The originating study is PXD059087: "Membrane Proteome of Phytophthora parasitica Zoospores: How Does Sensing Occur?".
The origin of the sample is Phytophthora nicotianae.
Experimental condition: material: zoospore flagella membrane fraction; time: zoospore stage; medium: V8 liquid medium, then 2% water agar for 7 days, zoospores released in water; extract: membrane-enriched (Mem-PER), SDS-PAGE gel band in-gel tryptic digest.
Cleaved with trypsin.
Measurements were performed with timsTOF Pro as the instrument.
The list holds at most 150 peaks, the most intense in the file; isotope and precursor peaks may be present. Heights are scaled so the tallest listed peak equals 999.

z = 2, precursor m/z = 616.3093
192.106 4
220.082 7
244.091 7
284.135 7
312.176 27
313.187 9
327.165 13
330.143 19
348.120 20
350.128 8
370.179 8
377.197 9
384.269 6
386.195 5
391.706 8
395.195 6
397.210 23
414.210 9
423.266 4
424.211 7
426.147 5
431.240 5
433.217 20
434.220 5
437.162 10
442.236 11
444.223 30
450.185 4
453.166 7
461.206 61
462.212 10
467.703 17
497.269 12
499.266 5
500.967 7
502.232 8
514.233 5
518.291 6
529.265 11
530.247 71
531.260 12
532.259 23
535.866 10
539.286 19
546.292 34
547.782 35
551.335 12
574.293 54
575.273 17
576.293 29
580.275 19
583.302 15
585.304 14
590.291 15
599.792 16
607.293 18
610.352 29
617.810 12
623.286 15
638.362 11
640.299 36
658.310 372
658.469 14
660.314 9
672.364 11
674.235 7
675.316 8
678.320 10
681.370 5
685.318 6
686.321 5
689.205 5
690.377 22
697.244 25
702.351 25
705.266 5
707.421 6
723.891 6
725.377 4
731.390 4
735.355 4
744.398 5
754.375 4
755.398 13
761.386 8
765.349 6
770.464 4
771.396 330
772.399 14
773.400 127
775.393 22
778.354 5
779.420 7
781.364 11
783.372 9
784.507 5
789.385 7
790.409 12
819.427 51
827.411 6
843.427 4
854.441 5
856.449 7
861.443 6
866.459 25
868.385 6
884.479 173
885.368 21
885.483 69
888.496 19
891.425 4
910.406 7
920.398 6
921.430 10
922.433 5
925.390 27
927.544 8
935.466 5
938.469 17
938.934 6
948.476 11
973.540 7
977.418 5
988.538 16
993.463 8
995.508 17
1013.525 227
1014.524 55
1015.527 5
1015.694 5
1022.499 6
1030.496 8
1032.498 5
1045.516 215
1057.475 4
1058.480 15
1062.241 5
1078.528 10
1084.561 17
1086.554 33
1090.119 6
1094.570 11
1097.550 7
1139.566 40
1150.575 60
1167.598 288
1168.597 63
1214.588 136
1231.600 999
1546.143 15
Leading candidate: M[Oxidation]AELIQSMHR
Confidence: 90%
Modified residues: oxidation on M1 | Elemental formula: C50H86N16O16S2 | Monoisotopic mass: 1230.5849 Da | Error: +15.5 ppm | Bonds covered: 9 of 9 | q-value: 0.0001
Peak assignments: 312.176: y2; 348.120: b3; 377.197: y6-H2O(2+); 386.195: y6(2+); 397.210: b4-CH4SO; 461.206: b4; 462.212: b4+i; 530.247: y4; 574.293: b5; 607.293: precursor-H2O(2+); 640.299: y5-H2O; 658.310: y5; 685.318: b6-NH3; 686.321: b6-NH3+i; 702.351: b6; 754.375: y6-NH3; 761.386: a7; 771.396: y6; 772.399: y6+i; 789.385: b7; 866.459: y7-H2O; 884.479: y7; 885.483: y7+i; 995.508: y8-H2O; 1013.525: y8; 1014.524: y8+i; 1015.527: y8+2i; 1057.475: b9; 1084.561: y9; 1231.600: precursor